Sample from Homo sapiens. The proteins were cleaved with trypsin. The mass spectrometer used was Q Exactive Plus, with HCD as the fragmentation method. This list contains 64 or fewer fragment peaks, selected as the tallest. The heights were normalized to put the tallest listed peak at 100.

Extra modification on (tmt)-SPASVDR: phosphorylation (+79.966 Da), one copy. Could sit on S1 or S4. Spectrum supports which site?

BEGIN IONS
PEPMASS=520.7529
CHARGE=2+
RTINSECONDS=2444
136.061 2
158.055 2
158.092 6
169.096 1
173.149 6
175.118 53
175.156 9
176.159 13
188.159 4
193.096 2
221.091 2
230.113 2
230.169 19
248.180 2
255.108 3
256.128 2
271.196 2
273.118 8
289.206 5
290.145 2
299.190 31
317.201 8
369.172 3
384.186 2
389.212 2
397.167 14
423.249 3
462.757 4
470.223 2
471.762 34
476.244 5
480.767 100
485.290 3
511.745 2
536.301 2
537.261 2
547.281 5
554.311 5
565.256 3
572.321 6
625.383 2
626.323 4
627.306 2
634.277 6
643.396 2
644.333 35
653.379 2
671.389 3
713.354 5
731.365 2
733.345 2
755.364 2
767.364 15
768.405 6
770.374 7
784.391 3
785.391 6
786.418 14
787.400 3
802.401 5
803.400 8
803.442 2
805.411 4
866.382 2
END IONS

S1 fits b1 at 397.167, y5 at 547.281 and y6 at 644.333; the alternative, S4, fails to. The answer is S1, corresponding to (tmt)-S(ph)PASVDR.

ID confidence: 99%
Peak labels:
mz,ion
175.12,y1 +R
290.15,y2 +D
389.21,y3 +V
476.24,y4 +S
547.28,y5 +A
644.33,y6 +P
397.17,b1 +(tmt)-S(ph)
565.26,b3 +PA
866.38,b6 +SVD
158.09,y1-NH3
273.12,y2-NH3
230.11,y4-NH3^2
626.32,y6-H2O
627.31,y6-NH3
554.31,b4-H3PO4
634.28,b4-H2O
653.38,b5-H3PO4
733.35,b5-H2O
768.41,b6-H3PO4
369.17,a1
537.26,a3
471.76,precursor-H3PO4^2
511.75,precursor-H2O^2
256.13,int(PAS)
470.22,int(PASVD)
230.17,cleaved tag